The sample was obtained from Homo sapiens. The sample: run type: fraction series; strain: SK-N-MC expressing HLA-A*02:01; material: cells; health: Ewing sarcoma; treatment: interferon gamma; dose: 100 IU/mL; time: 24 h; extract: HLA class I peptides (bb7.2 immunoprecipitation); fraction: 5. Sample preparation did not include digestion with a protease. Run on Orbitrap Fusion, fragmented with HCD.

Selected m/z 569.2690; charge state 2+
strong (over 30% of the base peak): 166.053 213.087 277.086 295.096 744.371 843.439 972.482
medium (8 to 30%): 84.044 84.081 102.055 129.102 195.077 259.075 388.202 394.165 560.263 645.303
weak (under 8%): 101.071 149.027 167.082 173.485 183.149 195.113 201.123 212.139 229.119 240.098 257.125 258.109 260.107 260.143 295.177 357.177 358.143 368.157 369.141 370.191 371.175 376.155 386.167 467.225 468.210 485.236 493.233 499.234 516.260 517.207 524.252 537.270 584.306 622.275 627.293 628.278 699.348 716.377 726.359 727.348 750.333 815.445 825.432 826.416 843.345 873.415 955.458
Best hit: KMQQEVVEM(+15.99) - 0.99
Modifications: oxidation on M9
Monoisotopic mass: 1136.5206 Da
Precursor mass error: +2.5 ppm
Share of listed intensity explained: 82%
Backbone bonds with an ion: 7 of 8
Source protein: Targeting protein for Xklp2 (TPX2, Q9ULW0)
Position in protein: 220-228
Organism: Homo sapiens
Observed mass: 1136.523 Da
Explained peaks:
mz,ion
84.044,imm E-18
84.081,imm K-17
101.071,imm Q
102.055,imm E
166.053,y1
201.123,internal-EV-28
229.119,internal-EV
240.098,internal-QE-18
257.125,internal-QQ
258.109,internal-QE
260.107,internal-MQ
260.143,b2
277.086,y2-18
295.096,y2
357.177,internal-QEV
368.157,internal-QQE-18
370.191,b3-18
371.175,b3-17
376.155,y3-18
386.167,internal-QQE
388.202,b3
394.165,y3
485.236,internal-QQEV
493.233,y4
499.234,b4-17
516.260,b4
517.207,internal-MQQE
537.270,precursor-64^2
560.263,precursor-18^2
622.275,y5
627.293,b5-18
628.278,b5-17
645.303,b5
716.377,a6
726.359,b6-18
727.348,b6-17
744.371,b6
750.333,y6
815.445,a7
825.432,b7-18
826.416,b7-17
843.439,b7
955.458,b8-17
972.482,b8